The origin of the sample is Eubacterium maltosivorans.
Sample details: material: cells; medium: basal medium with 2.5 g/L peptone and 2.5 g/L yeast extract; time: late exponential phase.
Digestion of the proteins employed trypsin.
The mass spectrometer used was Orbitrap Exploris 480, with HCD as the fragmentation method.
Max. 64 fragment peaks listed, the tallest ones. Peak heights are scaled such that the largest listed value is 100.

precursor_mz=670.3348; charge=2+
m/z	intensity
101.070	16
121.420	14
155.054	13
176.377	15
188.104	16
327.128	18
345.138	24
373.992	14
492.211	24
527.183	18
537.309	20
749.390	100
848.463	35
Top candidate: DTQFVPDRFSK
Estimated confidence: high, 90%
Runners-up: -
Modifications: none; Theoretical neutral mass: 1338.6568 Da; Share of listed intensity explained: 73%; Protein match: Valine--tRNA ligase (valS, A0A4P9C404); Location: 381-391; Species: Eubacterium maltosivorans; Precursor neutral mass: 1338.655 Da; Residues whose order the peaks leave open: D1-Q3, P6-D7, R8-K11
Matched peaks:
101.070	16	immonium Q
121.420	14	?
155.054	13	?
176.377	15	?
188.104	16	?
327.128	18	b3-H2O+
345.138	24	b3+
373.992	14	?
492.211	24	b4+
527.183	18	?
537.309	20	y4+
749.390	100	y6+
848.463	35	y7+